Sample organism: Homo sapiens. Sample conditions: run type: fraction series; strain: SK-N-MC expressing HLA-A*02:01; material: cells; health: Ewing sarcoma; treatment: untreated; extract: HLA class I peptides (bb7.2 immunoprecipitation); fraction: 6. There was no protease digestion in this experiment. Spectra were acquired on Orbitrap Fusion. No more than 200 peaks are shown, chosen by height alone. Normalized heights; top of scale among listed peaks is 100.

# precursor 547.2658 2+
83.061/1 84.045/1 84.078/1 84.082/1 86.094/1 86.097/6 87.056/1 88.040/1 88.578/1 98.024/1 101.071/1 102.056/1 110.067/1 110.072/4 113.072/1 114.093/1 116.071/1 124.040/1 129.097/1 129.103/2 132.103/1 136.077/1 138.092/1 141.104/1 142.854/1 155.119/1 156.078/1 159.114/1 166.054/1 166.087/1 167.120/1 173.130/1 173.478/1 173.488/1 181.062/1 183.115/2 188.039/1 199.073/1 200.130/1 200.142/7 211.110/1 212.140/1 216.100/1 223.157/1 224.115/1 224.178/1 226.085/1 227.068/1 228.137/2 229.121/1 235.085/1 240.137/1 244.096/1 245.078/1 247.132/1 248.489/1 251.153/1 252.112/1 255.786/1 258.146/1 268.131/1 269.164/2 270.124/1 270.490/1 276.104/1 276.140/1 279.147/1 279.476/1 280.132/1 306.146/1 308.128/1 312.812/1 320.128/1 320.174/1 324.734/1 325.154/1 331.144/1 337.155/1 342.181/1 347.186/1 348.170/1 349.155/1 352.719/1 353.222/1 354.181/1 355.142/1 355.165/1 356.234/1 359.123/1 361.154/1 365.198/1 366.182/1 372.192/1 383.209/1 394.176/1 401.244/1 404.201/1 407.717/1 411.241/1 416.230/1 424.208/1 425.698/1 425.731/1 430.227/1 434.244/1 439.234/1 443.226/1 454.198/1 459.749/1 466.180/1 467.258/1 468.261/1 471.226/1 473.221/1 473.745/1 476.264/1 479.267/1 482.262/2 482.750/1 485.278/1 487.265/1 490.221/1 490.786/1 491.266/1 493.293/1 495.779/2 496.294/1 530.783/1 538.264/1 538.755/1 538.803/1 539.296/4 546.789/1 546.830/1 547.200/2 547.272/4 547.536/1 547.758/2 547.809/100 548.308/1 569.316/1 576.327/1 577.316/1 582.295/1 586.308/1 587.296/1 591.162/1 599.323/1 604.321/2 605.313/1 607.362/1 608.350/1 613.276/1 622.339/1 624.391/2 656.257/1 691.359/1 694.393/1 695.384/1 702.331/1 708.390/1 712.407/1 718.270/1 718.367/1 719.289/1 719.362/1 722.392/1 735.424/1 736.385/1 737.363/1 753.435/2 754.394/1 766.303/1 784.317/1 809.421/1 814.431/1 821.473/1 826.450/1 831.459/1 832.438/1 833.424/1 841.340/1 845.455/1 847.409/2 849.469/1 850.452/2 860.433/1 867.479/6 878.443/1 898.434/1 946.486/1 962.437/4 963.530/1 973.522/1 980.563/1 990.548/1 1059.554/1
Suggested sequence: KM[Oxidation]QSINEDL - 99%
Error: +4.5 ppm | Cleavages seen: 6 of 8 | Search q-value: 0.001 | Protein: Activating signal cointegrator 1 complex subunit 3 (ASCC3, Q8N3C0) | Neutral mass: 1092.517 Da | Order taken from the database: K1-M2, S4-I5
Peak labels: 132.103 (y1), 247.132 (y2), 490.221 (y4), 276.140 (b2), 404.201 (b3), 604.321 (b5), 718.367 (b6), 847.409 (b7), 424.208 (b7^2), 962.437 (b8), 114.093 (y1-H2O), 229.121 (y2-H2O), 212.140 (b2-CH4SO), 473.221 (b4-H2O), 586.308 (b5-H2O), 587.296 (b5-NH3), 898.434 (b8-CH4SO), 576.327 (a5), 538.264 (prec-H2O^2), 538.755 (prec-NH3^2), 547.272 (prec^2), 84.045 (E-H2O immonium), 84.082 (K-NH3 immonium), 86.097 (L/I immonium), 87.056 (N immonium), 88.040 (D immonium), 101.071 (Q immonium), 102.056 (E immonium)
Apparently also in the isolation window: NLNEKINHL, charge 2, m/z 547.80; its peaks: 228.137 (b2), 269.164 (y2), 342.181 (b3), 383.209 (y3), 471.226 (b4), 496.294 (y4), 599.323 (b5), 624.391 (y5), 712.407 (b6), 753.435 (y6), 826.450 (b7), 867.479 (y7), 980.563 (y8)